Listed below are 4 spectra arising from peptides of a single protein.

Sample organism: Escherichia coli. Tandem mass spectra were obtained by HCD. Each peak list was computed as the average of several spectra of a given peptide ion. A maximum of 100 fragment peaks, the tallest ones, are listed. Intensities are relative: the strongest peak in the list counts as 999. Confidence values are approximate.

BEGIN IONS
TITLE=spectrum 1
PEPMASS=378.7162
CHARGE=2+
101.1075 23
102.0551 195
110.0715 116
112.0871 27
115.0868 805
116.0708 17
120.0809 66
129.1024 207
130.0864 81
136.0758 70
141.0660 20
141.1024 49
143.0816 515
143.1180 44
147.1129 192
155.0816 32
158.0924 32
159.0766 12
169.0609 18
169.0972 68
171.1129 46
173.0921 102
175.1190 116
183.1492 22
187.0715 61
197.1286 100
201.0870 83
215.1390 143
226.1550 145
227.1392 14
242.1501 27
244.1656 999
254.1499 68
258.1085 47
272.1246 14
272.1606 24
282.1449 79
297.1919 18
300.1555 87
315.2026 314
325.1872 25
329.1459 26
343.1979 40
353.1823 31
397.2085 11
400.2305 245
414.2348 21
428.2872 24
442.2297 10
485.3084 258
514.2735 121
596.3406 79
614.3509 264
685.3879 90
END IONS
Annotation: immonium K (101.1075), immonium E (102.0551), a2 (115.0868), y1-H2O (129.1024), y1-NH3 (130.0864), AP-CO internal (141.1024), b2 (143.0816), GI-CO internal (143.1180), y1 (147.1129), EG-CO internal (159.0766), EG-H2O internal (169.0609), AP internal (169.0972), GI internal (171.1129), AE-CO internal (173.0921), EG internal (187.0715), AE internal (201.0870), y2-H2O (226.1550), y2-NH3 (227.1392), GIA internal (242.1501), y2 (244.1656), AEG internal (258.1085), b3 (272.1246), EGI-H2O internal (282.1449), y3-H2O (297.1919), EGI internal (300.1555), y3 (315.2026), b4 (329.1459), y7 2+ (343.1979), a5 (414.2348), y4 (428.2872), b5 (442.2297), y5 (485.3084), y6-H2O (596.3406), y6 (614.3509), y7 (685.3879)
Rank 1: AAEGIAPK
Probability: 99%
Close rivals: n/a

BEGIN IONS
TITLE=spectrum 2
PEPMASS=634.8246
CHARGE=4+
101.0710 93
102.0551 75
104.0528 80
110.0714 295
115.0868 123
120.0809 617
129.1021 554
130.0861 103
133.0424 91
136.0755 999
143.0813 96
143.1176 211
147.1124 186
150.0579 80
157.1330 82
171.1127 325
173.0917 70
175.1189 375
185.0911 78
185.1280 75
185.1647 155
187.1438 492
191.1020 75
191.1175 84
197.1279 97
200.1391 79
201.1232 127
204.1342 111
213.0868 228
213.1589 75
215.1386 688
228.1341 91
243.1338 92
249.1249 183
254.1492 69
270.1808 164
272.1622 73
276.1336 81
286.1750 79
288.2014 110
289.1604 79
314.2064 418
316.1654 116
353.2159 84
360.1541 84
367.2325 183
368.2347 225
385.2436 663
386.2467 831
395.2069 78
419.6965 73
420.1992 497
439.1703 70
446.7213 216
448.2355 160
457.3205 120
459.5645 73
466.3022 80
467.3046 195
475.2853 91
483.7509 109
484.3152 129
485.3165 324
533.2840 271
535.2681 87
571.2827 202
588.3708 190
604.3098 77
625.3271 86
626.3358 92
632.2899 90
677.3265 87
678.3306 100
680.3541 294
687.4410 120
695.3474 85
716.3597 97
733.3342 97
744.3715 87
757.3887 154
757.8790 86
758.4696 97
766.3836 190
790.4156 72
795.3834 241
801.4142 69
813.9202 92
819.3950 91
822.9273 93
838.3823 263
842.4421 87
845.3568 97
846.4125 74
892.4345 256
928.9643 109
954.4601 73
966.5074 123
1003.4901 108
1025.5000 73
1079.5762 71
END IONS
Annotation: immonium M (104.0528), immonium H (110.0714), a2 (115.0868), immonium F (120.0809), immonium Y (136.0755), b2 (143.0813), y1 (175.1189), y2 (289.1604), PDF internal (360.1541), y3 (420.1992), y7 2+ (446.7213), y4 (533.2840), y5 (680.3541), y19 3+ (744.3715), b14-H2O 2+ (757.3887), b14-NH3 2+ (757.8790), b14 2+ (766.3836), y6 (795.3834), b15-H2O 2+ (813.9202), b15 2+ (822.9273), b8 (842.4421), y7 (892.4345), b17 2+ (928.9643), y17 2+ (1003.4901)
Rank 1: AAYPKPVDVNTHHTLPDFIMNR
Probability: 99%
Close rivals: n/a

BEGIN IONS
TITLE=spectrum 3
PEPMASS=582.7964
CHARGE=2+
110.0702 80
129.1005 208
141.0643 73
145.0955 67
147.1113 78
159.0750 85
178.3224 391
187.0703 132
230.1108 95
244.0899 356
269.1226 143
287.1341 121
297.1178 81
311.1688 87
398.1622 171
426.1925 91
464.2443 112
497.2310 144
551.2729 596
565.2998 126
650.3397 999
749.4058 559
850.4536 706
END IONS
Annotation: a2 (159.0750), b2 (187.0703), GAT internal (230.1108), b3 (244.0899), b4-H2O (297.1178), b5-H2O (398.1622), y4 (464.2443), b6-H2O (497.2310), y5 (551.2729), y6 (650.3397), y7 (749.4058), y8 (850.4536)
Rank 1: ADGATVVSTSTR
Probability: 99%
Close rivals: n/a

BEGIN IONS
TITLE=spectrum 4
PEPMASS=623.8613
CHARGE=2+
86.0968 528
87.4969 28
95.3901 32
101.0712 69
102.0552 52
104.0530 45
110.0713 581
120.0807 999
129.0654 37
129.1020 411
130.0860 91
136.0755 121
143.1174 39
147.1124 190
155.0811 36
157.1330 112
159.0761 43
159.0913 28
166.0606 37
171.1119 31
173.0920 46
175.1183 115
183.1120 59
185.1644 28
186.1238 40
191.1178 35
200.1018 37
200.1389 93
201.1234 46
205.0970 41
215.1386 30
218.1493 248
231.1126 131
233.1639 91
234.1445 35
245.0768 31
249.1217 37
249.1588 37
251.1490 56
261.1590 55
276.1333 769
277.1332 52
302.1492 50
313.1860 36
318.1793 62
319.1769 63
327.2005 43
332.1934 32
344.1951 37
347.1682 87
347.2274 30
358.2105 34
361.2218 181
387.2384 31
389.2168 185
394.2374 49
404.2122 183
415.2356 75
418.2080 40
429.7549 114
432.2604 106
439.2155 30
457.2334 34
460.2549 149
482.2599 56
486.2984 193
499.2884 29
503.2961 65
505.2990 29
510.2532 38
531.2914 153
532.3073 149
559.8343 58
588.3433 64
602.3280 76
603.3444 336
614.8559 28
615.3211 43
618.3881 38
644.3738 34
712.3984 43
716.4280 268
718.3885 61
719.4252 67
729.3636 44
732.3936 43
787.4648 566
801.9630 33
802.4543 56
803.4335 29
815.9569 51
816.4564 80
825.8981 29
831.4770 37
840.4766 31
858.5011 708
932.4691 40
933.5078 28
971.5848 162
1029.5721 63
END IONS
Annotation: immonium L/I (86.0968), a2 (101.0712), immonium E (102.0552), immonium F (120.0807), b2 (129.0654), y1-H2O (129.1020), y1-NH3 (130.0860), y1 (147.1124), KG internal (186.1238), y2-H2O (200.1389), y2-NH3 (201.1234), GF internal (205.0970), y2 (218.1493), FL-CO internal (233.1639), FL internal (261.1590), b3 (276.1333), b3 isotope (277.1332), GFL internal (318.1793), AAIA internal (327.2005), FLA internal (332.1934), a4 (361.2218), b4 (389.2168), y8 2+ (394.2374), y4 (404.2122), y9 2+ (429.7549), a5 (432.2604), b5 (460.2549), y10 2+ (486.2984), a6 (503.2961), b6 (531.2914), y5 (532.3073), y11 2+ (559.8343), y12 2+ (588.3433), y6 (603.3444), parent-H2O 2+ (614.8559), b7 (644.3738), y7 (716.4280), y8 (787.4648), y9 (858.5011), y10 (971.5848), b11 (1029.5721)
Rank 1: AGFLAAIAKGEAK
Probability: 99%
Close rivals: n/a

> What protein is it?
Aconitate hydratase B (acnB, P36683).

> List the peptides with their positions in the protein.
AAEGIAPK (13-20), AGFLAAIAKGEAK (65-77), AAYPKPVDVNTHHTLPDFIMNR (446-467), ADGATVVSTSTR (780-791).

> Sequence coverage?
6% coverage, from 55 of 865 residues.